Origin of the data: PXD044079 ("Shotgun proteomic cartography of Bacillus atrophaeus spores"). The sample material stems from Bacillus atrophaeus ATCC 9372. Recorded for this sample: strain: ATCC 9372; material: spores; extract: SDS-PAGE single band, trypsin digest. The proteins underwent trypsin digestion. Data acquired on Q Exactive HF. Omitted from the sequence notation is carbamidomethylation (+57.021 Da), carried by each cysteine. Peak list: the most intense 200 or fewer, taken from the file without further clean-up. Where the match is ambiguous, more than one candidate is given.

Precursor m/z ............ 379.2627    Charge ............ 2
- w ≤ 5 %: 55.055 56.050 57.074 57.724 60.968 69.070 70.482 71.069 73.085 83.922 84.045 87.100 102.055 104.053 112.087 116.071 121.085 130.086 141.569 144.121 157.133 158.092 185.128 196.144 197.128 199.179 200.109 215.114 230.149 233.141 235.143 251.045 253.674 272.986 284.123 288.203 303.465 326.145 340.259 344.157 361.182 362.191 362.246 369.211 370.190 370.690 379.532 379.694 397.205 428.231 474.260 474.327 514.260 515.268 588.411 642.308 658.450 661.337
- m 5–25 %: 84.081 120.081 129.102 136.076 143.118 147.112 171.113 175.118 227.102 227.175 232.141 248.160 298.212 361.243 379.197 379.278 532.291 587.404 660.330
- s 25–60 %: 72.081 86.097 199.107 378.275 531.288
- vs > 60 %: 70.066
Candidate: VAIIITK (confident)
PTMs: none | Theoretical neutral mass: 756.5109 Da | Mass error: -0.1 ppm | Bonds covered: 6 of 6 | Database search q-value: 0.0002 | Species: Bacillus atrophaeus | Neutral mass: 756.511 Da | Residues the ladder does not order: none
Fragment matches: 72.081: imm V, 73.085: imm V 13C, 84.081: imm K-NH3, 86.097: imm L/I, 87.100: imm L/I 13C, 129.102: y1-H2O, 130.086: y1-NH3, 143.118: a2, 144.121: a2 13C, 147.112: y1, 171.113: b2, 230.149: y2-H2O, 248.160: y2, 298.212: int. AII, 340.259: int. III, 361.243: y3, 362.246: y3 13C, 474.327: y4, 658.450: y6